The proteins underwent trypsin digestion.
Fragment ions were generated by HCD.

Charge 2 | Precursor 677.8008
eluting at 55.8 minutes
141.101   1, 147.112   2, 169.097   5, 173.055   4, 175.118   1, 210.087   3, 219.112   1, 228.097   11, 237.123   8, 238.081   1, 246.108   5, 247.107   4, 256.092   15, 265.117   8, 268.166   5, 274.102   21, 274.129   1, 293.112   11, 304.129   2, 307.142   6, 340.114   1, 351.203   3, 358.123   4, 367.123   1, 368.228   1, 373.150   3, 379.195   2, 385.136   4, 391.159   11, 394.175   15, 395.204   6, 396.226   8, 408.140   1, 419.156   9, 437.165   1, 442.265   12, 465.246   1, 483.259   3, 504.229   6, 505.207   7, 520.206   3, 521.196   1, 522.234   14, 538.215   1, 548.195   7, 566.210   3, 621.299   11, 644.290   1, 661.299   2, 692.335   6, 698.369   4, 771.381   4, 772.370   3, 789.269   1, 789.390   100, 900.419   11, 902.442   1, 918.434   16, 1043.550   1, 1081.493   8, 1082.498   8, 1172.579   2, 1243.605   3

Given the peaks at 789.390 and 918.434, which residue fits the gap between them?
The residue mass of glutamate (E) is 129.043, which matches the gap of 129.044.

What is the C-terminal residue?
Lysine, symbol K.

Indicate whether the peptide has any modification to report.
Yes; carbamidomethylation on C11.

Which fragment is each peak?
y1 +K 147.112, y2 +C[Carbamidomethyl] 307.142, y3 +S 394.175, y4 +Q 522.234, y5 +V 621.299, y6 +A 692.335, y7 +P 789.390, y7(2+) 395.204, y8 +E 918.434, y9 +Y 1081.493, b2 +DG 173.055, b3 +T 274.102, b4 +Y 437.165, b5 +E 566.210, y4-NH3 505.207, y7-H2O 771.381, y7-NH3 772.370, y8-H2O 900.419, b3-H2O 256.092, b4-H2O 419.156, b5-H2O 548.195, a3 246.108, a5 538.215, internal PA-CO 141.101, internal PA 169.097, internal TY-CO 237.123, internal TY-H2O 247.107, internal TY 265.117, internal PAV 268.166, internal YE 293.112, internal PAVQ 396.226, y9+i 1082.498

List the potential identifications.
1) DGTYEPAVQSC[Carbamidomethyl]K (very strong)

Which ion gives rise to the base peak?
m/z 789.390 is assigned as y7, that is, the last 7 residues (PAVQSCK), charge 1+.

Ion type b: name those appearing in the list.
b2, b3, b4 and b5.

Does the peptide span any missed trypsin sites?
Count: 0.

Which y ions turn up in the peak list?
y1, y2, y3, y4, y5, y6, y7, y8 and y9.